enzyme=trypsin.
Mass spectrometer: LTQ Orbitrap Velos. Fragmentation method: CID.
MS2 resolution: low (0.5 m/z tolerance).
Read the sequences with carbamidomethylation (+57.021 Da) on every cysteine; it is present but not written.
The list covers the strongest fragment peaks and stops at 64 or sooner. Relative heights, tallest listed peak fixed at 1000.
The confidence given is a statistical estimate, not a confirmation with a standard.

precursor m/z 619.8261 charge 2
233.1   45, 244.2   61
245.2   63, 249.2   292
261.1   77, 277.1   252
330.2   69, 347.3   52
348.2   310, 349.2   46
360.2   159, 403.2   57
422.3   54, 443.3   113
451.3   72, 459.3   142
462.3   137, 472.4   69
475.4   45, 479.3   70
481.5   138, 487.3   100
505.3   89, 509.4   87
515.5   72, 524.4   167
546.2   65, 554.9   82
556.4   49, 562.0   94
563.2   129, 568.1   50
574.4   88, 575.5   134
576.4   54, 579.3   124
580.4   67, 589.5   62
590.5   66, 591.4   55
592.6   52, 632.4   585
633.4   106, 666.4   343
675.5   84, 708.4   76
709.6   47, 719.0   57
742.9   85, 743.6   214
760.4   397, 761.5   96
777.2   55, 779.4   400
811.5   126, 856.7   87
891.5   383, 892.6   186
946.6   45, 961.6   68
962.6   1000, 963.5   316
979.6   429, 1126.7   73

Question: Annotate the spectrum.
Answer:
347.3	y3
462.3	y4
575.5	y5
632.4	y6
760.4	y7
891.5	y8
962.6	y9
277.1	b2
348.2	b3
479.3	b4
330.2	b3-H2O
590.5	b5-NH3
249.2	a2
451.3	a4
576.4	y5 iso1
633.4	y6 iso1
761.5	y7 iso1
892.6	y8 iso1
963.5	y9 iso1

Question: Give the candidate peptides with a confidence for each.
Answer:
- LYAMQGLDLSK, 0.99

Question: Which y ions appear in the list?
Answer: y3, y4, y5, y6, y7, y8 and y9.

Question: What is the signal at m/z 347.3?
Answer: The signal at m/z 347.3 corresponds to y3, namely the last 3 residues (LSK), charge 1+.

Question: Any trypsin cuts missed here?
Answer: No.